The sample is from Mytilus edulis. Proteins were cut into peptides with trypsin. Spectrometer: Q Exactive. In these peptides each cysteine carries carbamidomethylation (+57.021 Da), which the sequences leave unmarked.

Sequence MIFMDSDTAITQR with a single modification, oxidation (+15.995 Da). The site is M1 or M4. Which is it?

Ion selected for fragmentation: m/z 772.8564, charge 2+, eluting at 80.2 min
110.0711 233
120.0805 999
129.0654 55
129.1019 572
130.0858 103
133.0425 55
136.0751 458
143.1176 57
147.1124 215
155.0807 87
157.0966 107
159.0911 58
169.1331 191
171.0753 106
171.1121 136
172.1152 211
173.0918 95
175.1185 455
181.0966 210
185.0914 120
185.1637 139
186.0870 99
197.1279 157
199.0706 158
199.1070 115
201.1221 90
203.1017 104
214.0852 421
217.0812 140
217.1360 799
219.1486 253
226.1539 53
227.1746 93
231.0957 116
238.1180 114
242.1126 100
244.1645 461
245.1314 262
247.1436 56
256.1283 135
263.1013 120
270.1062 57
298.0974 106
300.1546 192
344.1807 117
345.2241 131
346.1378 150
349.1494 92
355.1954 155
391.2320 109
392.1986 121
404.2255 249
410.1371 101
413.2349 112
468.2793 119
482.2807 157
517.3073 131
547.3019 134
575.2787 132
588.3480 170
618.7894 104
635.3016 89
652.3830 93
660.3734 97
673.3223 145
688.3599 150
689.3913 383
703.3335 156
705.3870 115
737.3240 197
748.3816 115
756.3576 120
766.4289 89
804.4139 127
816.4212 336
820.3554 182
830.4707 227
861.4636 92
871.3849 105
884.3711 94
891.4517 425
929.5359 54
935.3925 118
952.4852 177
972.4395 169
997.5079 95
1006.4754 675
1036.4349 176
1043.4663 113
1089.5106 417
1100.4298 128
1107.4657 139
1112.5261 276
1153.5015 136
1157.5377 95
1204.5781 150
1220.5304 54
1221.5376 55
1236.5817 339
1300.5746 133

The peptide is MIFM(ox)DSDTAITQR; the site is M4. Checked against b2 at 245.1314, y10 at 1153.5015 and y11 at 1300.5746: M4 fits, no fit for M1.

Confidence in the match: 99%
Annotation: Imm-F 120.0805, y1 175.1185, a2 217.1360, b2 245.1314, b3 392.1986, y3 404.2255, int(FM(ox)D) 410.1371, y4 517.3073, y5 588.3480, y6 689.3913, y7 804.4139, y8 891.4517, y9 1006.4754, y10-CH4SO 1089.5106, y10 1153.5015, y11-CH4SO 1236.5817, y11 1300.5746